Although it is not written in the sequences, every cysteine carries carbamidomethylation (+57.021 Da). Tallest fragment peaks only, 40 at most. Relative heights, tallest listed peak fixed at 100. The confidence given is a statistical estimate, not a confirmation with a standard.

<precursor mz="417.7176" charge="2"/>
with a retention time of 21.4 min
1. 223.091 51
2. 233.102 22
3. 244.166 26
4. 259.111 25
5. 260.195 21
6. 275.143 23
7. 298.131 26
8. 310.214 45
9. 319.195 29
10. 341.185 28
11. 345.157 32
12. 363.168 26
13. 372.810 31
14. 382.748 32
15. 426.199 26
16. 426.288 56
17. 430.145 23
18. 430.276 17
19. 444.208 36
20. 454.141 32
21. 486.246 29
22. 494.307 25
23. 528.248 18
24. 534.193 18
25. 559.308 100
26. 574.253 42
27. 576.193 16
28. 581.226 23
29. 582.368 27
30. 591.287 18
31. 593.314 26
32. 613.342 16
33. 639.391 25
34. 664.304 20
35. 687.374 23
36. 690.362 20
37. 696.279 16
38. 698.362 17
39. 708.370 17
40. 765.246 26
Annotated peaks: y2 244.166; b2-NH3 259.111; y3-H2O 341.185; b3-H2O 345.157; b3 363.168; internal QSID 444.208; y5 559.308; b5-NH3 574.253; b5 591.287; y6 687.374
Potential peptides:
#1 FQSIDPK [0.90]
Modified residues: none; Calculated monoisotopic mass: 833.4283 Da; Intensity explained: 32%; Backbone bonds with an ion: 4 of 6; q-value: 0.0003; Protein's organism: Caulobacter vibrioides; Precursor neutral mass: 833.421 Da; Residues whose order the peaks leave open: I4-D5, P6-K7

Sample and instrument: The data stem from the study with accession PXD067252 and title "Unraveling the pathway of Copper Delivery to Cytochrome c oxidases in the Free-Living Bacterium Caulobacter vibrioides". The biological material was derived from Caulobacter vibrioides NA1000. Sample details: strain: NA1000; material: whole cells. Protease: trypsin. Run on timsTOF Pro.